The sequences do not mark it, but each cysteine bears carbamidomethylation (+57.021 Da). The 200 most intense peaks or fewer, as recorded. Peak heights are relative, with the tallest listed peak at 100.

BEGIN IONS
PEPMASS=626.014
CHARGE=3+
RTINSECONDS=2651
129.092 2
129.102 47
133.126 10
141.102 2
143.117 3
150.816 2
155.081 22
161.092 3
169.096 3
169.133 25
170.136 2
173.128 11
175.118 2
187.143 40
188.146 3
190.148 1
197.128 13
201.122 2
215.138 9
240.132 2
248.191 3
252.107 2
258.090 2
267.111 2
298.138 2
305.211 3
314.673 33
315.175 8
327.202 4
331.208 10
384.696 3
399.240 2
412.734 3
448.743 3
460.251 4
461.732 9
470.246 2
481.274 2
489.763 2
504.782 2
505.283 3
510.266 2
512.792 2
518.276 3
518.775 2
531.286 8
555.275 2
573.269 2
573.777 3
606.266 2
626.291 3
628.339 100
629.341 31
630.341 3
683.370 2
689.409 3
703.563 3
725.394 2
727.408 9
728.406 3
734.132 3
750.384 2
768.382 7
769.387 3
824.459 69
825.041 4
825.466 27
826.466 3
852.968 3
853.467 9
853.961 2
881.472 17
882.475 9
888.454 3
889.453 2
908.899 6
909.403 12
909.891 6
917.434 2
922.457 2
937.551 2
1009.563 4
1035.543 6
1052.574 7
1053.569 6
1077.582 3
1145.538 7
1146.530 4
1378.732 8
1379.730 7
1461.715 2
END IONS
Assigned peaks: 175.118 is y1 +R; 331.208 is y3 +GV; 460.251 is y4 +E; 531.286 is y5 +A; 628.339 is y6 +P; 314.673 is y6++; 727.408 is y7 +V; 937.551 is y9 +LP; 1378.732 is y14; 852.968 is y17++ +PTK; 824.459 is b8; 412.734 is b8++; 470.246 is b9++ +D; 1052.574 is b10 +L; 481.274 is b4-NH3; 922.457 is b9-NH3; 461.732 is b9-NH3++; 1035.543 is b10-NH3; 518.276 is b10-NH3++; 141.102 is internal PA-CO; 169.096 is internal PA; 169.133 is internal PV-CO; 197.128 is internal PV; 240.132 is internal PAA; 298.138 is internal PAE; 327.202 is internal PTK; 555.275 is internal PAASDL; 170.136 is internal PV-CO iso1; 315.175 is y6++ iso1; 518.775 is b10-NH3++ iso1; 629.341 is y6 iso1; 630.341 is y6 iso2; 728.406 is y7 iso1; 825.466 is b8 iso1; 826.466 is b8 iso2; 1053.569 is b10 iso1; 1379.730 is y14 iso1
ID: (carb)-KPTKPAASDLPVPAEGVR
Match confidence: 98%
Calculated mass: 1875.0214 Da; Share of listed intensity explained: 58%; Backbone bonds with an ion: 11 of 17

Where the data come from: The sample material stems from Homo sapiens. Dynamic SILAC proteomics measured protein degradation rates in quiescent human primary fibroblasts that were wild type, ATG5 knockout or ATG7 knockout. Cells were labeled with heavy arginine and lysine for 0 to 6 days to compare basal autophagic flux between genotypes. Recorded for this sample: strain: HCA2-hTert; material: primary fibroblasts; genotype: wild type; treatment: heavy SILAC labeling (13C6 Arg, 13C6 Lys); time: 4 days of labeling; medium: SILAC MEM with 15% dialyzed FBS; setting: confluent quiescent culture; fraction: 6. For these spectra the fragmentation method was HCD.